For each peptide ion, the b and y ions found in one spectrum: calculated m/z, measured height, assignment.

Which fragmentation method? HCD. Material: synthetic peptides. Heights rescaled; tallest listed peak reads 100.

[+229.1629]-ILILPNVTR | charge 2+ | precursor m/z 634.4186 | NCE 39
175.12 70 y1
276.17 10 y2
293.67 1 y5^2+
343.25 100 b1
375.24 6 y3
456.34 77 b2
489.28 2 y4
569.42 85 b3
586.33 39 y5
682.51 86 b4
699.41 25 y6
812.50 28 y7
893.60 19 b6
925.58 60 y8
992.67 4 b7

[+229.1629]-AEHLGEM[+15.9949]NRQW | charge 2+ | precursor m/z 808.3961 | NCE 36
301.21 41 b1
430.25 96 b2
433.73 13 b6^2+
489.26 11 y3
567.31 100 b3
603.30 23 y4
642.32 21 b9^2+
680.39 56 b4
737.41 32 b5
750.34 16 y5
866.46 51 b6
936.40 22 y7
1049.48 16 y8
1186.54 20 y9
1315.58 10 y10

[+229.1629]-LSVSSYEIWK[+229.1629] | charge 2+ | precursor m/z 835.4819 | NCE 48
343.25 84 b1
376.28 53 y1
430.29 100 b2
529.35 32 b3
562.36 35 y2
616.39 32 b4
675.44 21 y3
703.42 32 b5
804.48 3 y4
866.48 12 b6
967.55 10 y5
995.52 17 b7
1141.61 2 y7

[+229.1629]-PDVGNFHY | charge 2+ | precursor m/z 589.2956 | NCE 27
182.08 1 y1
319.14 25 y2
442.25 14 b2
466.21 3 y3
498.76 38 b7^2+
541.32 4 b3
598.34 5 b4
712.38 43 b5
736.34 8 y6
859.45 100 b6

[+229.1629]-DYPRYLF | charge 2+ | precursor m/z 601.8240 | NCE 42
166.09 14 y1
279.17 8 y2
345.20 88 b1
381.21 52 b4^2+
442.23 4 y3
462.74 7 b5^2+
508.26 100 b2
519.28 3 b6^2+
598.33 5 y4
605.31 8 b3
695.39 18 y5
858.45 60 y6

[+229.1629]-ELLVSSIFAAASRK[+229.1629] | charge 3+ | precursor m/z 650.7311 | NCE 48
266.69 2 y2^2+
310.21 2 y3^2+
345.73 2 y4^2+
359.21 100 b1
376.28 50 y1
381.25 2 y5^2+
416.76 3 y6^2+
472.30 86 b2
490.30 5 y7^2+
546.84 1 y8^2+
585.38 86 b3
590.36 3 y9^2+
619.41 4 y3
633.87 8 y10^2+
683.41 5 y11^2+
684.45 36 b4
690.45 5 y4
739.95 4 y12^2+
761.48 9 y5
771.48 19 b5
796.49 2 y13^2+
832.52 11 y6
858.51 19 b6
971.60 3 b7
979.59 14 y7
1092.67 4 y8
1118.67 2 b8
1179.70 4 y9
1189.70 1 b9
1266.74 12 y10
1365.81 6 y11

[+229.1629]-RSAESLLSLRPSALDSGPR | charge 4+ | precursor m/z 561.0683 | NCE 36
175.12 10 y1
193.64 4 b1^2+
237.16 3 b2^2+
272.17 2 y2
272.67 2 b3^2+
329.19 4 y3
337.20 15 b4^2+
380.71 10 b5^2+
386.27 1 b1
416.23 84 y4
437.25 15 b6^2+
448.27 29 b10^3+
450.23 4 y9^2+
493.80 16 b7^2+
509.63 1 b12^3+
531.25 9 y5
533.31 5 b13^3+
537.31 21 b8^2+
571.01 6 b14^3+
590.32 1 y17^3+
593.85 5 b9^2+
609.35 100 b15^3+
619.33 2 y18^3+
628.34 29 y12^2+
638.36 8 b16^3+
644.34 6 y6
657.37 16 b17^3+
671.90 3 b10^2+
673.38 3 b4
684.88 33 y13^2+
689.72 3 b18^3+
715.37 7 y7
741.43 9 y14^2+
760.42 4 b5
784.94 17 y15^2+
799.46 5 b13^2+
802.41 7 y8
849.46 3 y16^2+
856.01 2 b14^2+
873.50 5 b6
884.98 3 y17^2+
899.46 33 y9
913.52 6 b15^2+
928.50 3 y18^2+
985.55 3 b17^2+
1073.62 2 b8

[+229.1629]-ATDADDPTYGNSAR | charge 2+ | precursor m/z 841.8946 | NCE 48
175.12 87 y1
246.16 14 y2
301.21 46 b1
333.19 15 y3
402.26 17 b2
447.23 7 y4
504.25 14 y5
517.28 78 b3
588.32 19 b4
667.32 10 y6
703.35 38 b5
768.36 4 y7
818.37 75 b6
865.42 100 y8

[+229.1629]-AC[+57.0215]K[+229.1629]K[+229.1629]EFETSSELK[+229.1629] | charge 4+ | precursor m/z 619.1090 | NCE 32
376.28 1 y1
489.36 1 y2
527.64 2 b7^3+
619.34 100 b10^3+
662.36 2 b11^3+

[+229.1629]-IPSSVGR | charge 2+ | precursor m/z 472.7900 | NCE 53
175.12 94 y1
232.14 24 y2
331.21 11 y3
343.25 100 b1
418.24 10 y4
440.31 4 b2
505.27 10 y5
527.34 13 b3
602.33 20 y6
614.37 5 b4

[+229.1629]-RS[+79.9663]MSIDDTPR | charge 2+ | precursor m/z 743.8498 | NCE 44
175.12 98 y1
272.17 60 y2
373.22 100 y3
386.27 38 b1
488.25 50 y4
500.23 3 b6^2+
557.74 2 b7^2+
603.27 5 y5
716.36 2 y6
803.39 4 y7
934.43 8 y8

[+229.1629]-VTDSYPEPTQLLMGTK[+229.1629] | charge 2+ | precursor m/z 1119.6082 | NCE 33
329.24 40 b1
376.28 33 y1
430.29 17 b2
477.32 18 y2
534.34 54 y3
545.31 100 b3
609.36 4 y9^2+
632.35 53 b4
665.39 43 y4
722.41 6 y11^2+
778.47 27 y5
795.41 92 b5
803.94 2 y12^2+
891.55 16 y6
892.46 4 b6
1019.61 8 y7
1021.50 39 b7
1217.71 45 y9
1219.60 4 b9
1346.76 4 y10
1347.66 7 b10
1443.81 62 y11
1460.75 7 b11
1573.83 7 b12
1606.87 5 y12
1693.90 13 y13
1704.87 4 b13
1909.98 2 y15

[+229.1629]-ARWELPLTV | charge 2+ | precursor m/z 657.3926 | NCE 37
118.09 5 y1
219.13 31 y2
301.21 2 b1
332.22 2 y3
386.72 48 b4^2+
429.27 28 y4
443.26 32 b5^2+
457.31 5 b2
491.79 100 b6^2+
548.33 55 b7^2+
598.85 21 b8^2+
643.39 2 b3
772.43 29 b4
885.51 25 b5
982.57 1 b6
1013.58 2 y8
1095.65 11 b7

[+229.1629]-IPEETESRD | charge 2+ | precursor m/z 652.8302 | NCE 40
134.04 2 y1
290.15 5 y2
343.25 100 b1
377.18 54 y3
506.22 4 y4
569.35 16 b3
586.31 4 b8^2+
607.27 19 y5
698.39 16 b4
736.31 18 y6
799.44 7 b5
865.35 8 y7
962.41 87 y8